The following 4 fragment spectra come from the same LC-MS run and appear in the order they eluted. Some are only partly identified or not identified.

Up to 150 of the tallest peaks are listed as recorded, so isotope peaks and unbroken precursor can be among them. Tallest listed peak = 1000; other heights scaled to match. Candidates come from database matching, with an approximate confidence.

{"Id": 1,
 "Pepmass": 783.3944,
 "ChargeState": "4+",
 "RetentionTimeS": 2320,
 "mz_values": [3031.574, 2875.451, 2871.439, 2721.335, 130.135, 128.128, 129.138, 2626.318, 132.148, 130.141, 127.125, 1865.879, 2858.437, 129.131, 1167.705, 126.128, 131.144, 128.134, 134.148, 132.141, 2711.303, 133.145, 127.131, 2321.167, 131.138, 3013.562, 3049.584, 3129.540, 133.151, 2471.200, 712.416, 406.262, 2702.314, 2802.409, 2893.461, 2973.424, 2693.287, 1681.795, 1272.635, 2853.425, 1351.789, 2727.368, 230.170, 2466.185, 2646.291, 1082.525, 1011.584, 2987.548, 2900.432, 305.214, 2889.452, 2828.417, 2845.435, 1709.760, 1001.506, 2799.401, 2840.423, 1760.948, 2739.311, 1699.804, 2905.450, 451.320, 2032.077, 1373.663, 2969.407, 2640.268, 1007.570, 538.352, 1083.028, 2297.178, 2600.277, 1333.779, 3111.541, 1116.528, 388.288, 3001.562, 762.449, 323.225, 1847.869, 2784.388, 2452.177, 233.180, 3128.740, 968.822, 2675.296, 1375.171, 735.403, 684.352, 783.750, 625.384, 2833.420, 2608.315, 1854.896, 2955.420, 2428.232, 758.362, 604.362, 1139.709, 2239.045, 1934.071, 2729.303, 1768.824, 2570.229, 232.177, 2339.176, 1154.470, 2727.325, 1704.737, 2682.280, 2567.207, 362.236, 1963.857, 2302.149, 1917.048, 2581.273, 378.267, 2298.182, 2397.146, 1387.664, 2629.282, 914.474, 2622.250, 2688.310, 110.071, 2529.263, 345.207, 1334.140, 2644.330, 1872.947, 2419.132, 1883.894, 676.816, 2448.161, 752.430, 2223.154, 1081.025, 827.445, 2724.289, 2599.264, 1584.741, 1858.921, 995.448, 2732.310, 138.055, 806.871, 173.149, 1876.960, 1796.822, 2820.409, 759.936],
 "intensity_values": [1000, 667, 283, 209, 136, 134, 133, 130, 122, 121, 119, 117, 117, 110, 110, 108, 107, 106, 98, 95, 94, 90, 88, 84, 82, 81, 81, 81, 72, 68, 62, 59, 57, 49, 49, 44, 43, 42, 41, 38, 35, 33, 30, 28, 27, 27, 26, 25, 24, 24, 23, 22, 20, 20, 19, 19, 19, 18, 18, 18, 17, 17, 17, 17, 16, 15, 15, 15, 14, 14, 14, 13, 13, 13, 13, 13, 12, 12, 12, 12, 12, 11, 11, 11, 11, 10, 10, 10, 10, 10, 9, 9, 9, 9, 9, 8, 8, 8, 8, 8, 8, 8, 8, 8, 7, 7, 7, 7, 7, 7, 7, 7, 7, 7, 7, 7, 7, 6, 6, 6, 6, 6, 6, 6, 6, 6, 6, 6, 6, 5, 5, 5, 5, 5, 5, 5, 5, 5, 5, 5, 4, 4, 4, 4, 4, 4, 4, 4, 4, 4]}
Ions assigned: 451.320 is y1, 538.352 is y2, 625.384 is y3, 712.416 is y4, 827.445 is y5, 914.474 is y6, 1001.506 is y7, 1116.528 is y8, 1272.635 is y9, 1387.664 is y10, 758.362 is y11^2, 1699.804 is y13, 1963.857 is y15, 406.262 is b1, 604.362 is b3, 735.403 is b4, 1167.705 is b5, 1858.921 is b11, 2419.132 is b16, 1584.741 is y12-18, 1681.795 is y13-18, 1768.824 is y14-98, 1865.879 is y15-98, 1333.779 is b7-98, 1760.948 is b11-98, 1917.048 is b12-98, 2032.077 is b13-98, 2321.167 is b16-98, 378.267 is a1, 1139.709 is a5, 305.214 is cleaved tag, 126.128 is reporter ion, 127.125 is reporter ion, 127.131 is reporter ion, 128.128 is reporter ion, 128.134 is reporter ion, 129.131 is reporter ion, 129.138 is reporter ion, 130.135 is reporter ion, 130.141 is reporter ion, 131.138 is reporter ion, 131.144 is reporter ion, 132.141 is reporter ion, 132.148 is reporter ion, 133.145 is reporter ion, 133.151 is reporter ion, 134.148 is reporter ion
Likeliest peptide: (tmtpro)-TPTMK(tmtpro)PS(ph)PSQDRDSSDSSSK(tmtpro) 45% / (tmtpro)-TPTMK(tmtpro)PSPS(ph)QDRDSSDSSSK(tmtpro) 40%
Source protein: Striated muscle-specific serine/threonine-protein kinase (Speg, Q63638)
Precursor neutral mass: 3129.548 Da

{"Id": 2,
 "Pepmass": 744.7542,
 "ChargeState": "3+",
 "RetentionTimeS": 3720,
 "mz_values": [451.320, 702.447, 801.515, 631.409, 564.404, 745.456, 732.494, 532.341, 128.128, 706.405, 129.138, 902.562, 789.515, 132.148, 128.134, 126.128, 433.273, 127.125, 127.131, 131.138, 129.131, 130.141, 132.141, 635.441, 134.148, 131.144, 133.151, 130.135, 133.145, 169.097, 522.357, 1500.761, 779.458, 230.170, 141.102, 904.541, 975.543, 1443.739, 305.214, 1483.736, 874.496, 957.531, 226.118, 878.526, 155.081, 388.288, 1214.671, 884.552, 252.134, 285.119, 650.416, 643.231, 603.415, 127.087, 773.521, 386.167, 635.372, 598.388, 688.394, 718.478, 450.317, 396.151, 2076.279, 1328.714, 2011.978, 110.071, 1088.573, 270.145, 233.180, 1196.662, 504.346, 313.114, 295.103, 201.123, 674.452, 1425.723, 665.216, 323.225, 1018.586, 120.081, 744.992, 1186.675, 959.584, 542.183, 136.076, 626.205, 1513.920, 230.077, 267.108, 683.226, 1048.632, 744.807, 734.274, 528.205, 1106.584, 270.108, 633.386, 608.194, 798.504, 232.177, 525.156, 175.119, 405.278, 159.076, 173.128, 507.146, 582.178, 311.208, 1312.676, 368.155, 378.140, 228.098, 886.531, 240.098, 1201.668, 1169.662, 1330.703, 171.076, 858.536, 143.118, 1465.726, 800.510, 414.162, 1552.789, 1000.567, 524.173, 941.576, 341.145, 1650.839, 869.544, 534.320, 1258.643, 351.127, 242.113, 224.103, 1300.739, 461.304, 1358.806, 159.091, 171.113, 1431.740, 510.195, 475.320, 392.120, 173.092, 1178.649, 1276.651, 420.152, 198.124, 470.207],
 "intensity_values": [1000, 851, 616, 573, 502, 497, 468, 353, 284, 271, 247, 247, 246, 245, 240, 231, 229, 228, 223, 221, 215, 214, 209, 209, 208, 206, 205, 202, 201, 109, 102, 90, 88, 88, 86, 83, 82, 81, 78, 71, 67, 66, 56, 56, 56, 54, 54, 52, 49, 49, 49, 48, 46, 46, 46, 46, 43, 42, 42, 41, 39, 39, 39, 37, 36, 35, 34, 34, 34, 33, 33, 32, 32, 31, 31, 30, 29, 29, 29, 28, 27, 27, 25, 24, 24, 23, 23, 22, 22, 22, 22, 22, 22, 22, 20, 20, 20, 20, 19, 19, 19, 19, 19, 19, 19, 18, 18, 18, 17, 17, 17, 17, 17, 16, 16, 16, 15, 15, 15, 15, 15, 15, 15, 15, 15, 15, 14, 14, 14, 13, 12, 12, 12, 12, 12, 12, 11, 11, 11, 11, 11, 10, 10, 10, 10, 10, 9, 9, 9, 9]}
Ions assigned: 451.320 is y1, 564.404 is y2, 635.441 is y3, 732.494 is y4, 789.515 is y5, 904.541 is y6, 1018.586 is y7, 1330.703 is y11, 1431.740 is y12, 433.273 is b1, 532.341 is b2, 631.409 is b3, 702.447 is b4, 801.515 is b5, 902.562 is b6, 959.584 is b7, 1214.671 is b10, 1328.714 is b11, 1443.739 is b12, 1500.761 is b13, 886.531 is y6-18, 1000.567 is y7-18, 1312.676 is y11-18, 884.552 is b6-18, 941.576 is b7-18, 1196.662 is b10-18, 1425.723 is b12-18, 1483.736 is b13-17, 1650.839 is b15-18, 405.278 is a1, 504.346 is a2, 603.415 is a3, 674.452 is a4, 773.521 is a5, 1186.675 is a10, 127.087 is internal-GP-28, 141.102 is internal-PA-28, 143.118 is internal-VA-28, 155.081 is internal-GP, 159.076 is internal-TG, 169.097 is internal-PA, 171.113 is internal-VA, 173.128 is internal-VT-28, 201.123 is internal-VT, 226.118 is internal-GPA, 230.077 is internal-ND, 270.108 is internal-DGP, 295.103 is internal-T(-h2o)ND-18, 313.114 is internal-T(-h2o)ND, 341.145 is internal-DGPA, 305.214 is cleaved tag, 126.128 is reporter ion, 127.125 is reporter ion, 127.131 is reporter ion, 128.128 is reporter ion, 128.134 is reporter ion, 129.131 is reporter ion, 129.138 is reporter ion, 130.135 is reporter ion, 130.141 is reporter ion, 131.138 is reporter ion, 131.144 is reporter ion, 132.141 is reporter ion, 132.148 is reporter ion, 133.145 is reporter ion, 133.151 is reporter ion, 134.148 is reporter ion
Likeliest peptide: (tmtpro)-QVVAVTGDGT(-h2o)NDGPALK(tmtpro) 60% / (tmtpro)-QVVAVTGD(-h2o)GTNDGPALK(tmtpro) 25%
Precursor neutral mass: 2231.241 Da

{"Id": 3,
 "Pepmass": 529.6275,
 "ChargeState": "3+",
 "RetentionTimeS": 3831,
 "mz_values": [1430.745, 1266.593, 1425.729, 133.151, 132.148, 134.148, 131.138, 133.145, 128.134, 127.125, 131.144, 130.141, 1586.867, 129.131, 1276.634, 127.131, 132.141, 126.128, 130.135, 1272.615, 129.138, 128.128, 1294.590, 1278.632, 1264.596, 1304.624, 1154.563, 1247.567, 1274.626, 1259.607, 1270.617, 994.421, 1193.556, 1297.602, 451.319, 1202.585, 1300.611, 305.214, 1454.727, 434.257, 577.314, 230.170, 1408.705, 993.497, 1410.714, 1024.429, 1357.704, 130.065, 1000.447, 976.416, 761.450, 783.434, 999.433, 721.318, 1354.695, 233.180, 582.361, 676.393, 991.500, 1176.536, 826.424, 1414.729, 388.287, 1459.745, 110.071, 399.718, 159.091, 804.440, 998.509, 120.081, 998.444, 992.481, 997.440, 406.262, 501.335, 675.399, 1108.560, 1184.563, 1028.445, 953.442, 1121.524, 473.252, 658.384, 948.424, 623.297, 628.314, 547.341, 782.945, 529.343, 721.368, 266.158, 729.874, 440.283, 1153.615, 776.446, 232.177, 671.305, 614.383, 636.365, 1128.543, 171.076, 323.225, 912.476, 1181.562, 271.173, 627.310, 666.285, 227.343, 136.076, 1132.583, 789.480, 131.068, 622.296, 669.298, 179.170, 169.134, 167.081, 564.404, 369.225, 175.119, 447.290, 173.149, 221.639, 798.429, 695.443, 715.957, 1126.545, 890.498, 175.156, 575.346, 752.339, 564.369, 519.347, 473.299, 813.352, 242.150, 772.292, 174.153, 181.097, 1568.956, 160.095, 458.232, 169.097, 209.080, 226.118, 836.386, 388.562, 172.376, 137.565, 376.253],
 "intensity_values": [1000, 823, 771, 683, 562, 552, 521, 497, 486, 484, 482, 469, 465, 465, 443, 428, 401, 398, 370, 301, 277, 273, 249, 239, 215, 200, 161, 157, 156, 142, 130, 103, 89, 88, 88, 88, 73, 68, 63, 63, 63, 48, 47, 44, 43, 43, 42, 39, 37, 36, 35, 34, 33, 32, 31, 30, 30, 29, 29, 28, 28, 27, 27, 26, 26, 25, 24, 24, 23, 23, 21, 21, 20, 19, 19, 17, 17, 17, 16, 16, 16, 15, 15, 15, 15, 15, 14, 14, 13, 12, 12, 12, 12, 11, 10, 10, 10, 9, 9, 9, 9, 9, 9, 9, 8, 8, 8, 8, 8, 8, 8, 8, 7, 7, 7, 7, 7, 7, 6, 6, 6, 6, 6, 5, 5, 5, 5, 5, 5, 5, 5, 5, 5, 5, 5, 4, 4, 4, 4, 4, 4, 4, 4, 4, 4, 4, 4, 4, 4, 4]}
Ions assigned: 451.319 is y1, 614.383 is y2, 761.450 is y3, 912.476 is y4, 1153.615 is y6, 577.314 is y6^2, 434.257 is b1, 547.341 is b2, 675.399 is b3, 826.424 is b4, 406.262 is a1, 519.347 is a2, 798.429 is a4, 1586.867 is parent, 120.081 is immonium F, 136.076 is immonium Y, 305.214 is cleaved tag, 126.128 is reporter ion, 127.125 is reporter ion, 127.131 is reporter ion, 128.128 is reporter ion, 128.134 is reporter ion, 129.131 is reporter ion, 129.138 is reporter ion, 130.135 is reporter ion, 130.141 is reporter ion, 131.138 is reporter ion, 131.144 is reporter ion, 132.141 is reporter ion, 132.148 is reporter ion, 133.145 is reporter ion, 133.151 is reporter ion, 134.148 is reporter ion
Likeliest peptide: (tmtpro)-ELQEFYK(tmtpro) + a sodium ion in place of a proton (+21.982 Da) (site open) 40%
Precursor neutral mass: 1585.861 Da

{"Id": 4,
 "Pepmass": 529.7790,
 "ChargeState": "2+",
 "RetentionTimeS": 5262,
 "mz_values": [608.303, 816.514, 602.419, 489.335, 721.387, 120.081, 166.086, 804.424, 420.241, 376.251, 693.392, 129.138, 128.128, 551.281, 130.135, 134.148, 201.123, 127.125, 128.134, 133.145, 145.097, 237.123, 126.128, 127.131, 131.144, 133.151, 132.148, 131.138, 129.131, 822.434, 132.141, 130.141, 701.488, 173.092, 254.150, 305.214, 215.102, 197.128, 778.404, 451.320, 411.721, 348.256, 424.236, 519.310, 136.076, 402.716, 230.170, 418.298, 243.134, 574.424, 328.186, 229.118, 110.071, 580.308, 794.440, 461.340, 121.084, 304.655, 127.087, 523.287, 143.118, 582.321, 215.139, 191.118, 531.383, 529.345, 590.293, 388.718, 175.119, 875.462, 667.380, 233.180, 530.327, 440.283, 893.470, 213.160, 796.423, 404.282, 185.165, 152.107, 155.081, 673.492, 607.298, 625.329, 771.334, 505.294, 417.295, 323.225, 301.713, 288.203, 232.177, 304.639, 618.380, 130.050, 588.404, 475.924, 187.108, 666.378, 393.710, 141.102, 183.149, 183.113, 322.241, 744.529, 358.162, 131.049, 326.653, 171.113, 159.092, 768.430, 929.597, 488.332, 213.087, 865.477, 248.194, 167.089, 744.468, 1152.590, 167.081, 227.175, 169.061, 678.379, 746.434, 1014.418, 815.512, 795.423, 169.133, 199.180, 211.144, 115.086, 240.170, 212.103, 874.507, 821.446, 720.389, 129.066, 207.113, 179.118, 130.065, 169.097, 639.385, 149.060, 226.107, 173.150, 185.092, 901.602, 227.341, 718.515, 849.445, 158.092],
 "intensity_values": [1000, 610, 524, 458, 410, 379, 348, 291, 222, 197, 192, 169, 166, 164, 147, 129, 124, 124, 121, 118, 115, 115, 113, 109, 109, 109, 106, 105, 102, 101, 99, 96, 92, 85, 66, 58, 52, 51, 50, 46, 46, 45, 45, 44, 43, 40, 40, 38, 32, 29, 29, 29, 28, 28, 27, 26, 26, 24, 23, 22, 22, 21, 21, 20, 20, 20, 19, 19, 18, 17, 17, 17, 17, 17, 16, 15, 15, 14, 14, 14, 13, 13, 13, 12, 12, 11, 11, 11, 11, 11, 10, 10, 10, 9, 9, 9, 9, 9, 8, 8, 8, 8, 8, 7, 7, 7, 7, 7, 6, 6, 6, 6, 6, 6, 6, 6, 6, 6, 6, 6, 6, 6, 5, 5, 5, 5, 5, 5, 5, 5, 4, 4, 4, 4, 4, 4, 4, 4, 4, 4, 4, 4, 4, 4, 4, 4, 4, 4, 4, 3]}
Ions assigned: 166.086 is y1, 237.123 is y2, 420.241 is b1, 551.281 is b2, 608.303 is b3, 721.387 is b4, 822.434 is b5, 893.470 is b6, 590.293 is b3-18, 804.424 is b5-18, 875.462 is b6-18, 523.287 is a2, 580.308 is a3, 693.392 is a4, 794.440 is a5, 865.477 is a6, 143.118 is internal-GL-28, 145.097 is internal-TA-28, 155.081 is internal-TA-18, 171.113 is internal-GL, 173.092 is internal-TA, 197.128 is internal-LT-18, 215.139 is internal-LT, 120.081 is immonium F, 305.214 is cleaved tag, 126.128 is reporter ion, 127.125 is reporter ion, 127.131 is reporter ion, 128.128 is reporter ion, 128.134 is reporter ion, 129.131 is reporter ion, 129.138 is reporter ion, 130.135 is reporter ion, 130.141 is reporter ion, 131.138 is reporter ion, 131.144 is reporter ion, 132.141 is reporter ion, 132.148 is reporter ion, 133.145 is reporter ion, 133.151 is reporter ion, 134.148 is reporter ion, 121.084 is immonium F+i, 167.089 is y1+i
Likeliest peptide: (tmtpro)-DMGLTAF 99%
Molecular formula: C41[13C]7H76N8[15N]2O14S
Cleavages seen: 6 of 6
Precursor neutral mass: 1057.543 Da
Peptide ends: one end was not made by the enzyme

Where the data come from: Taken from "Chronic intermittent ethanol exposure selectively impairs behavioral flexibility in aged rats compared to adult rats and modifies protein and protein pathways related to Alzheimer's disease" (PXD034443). The biological material was derived from Rattus norvegicus. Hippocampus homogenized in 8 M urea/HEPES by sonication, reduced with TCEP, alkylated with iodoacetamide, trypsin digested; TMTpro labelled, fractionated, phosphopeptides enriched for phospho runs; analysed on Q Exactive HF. Experimental condition: material: hippocampus; time: young adult (8 weeks old at start); tmt mix: ethanol gavage and water gavage rats; fraction: 24. Enzymatic digestion was performed using trypsin. Instrument | Q Exactive HF.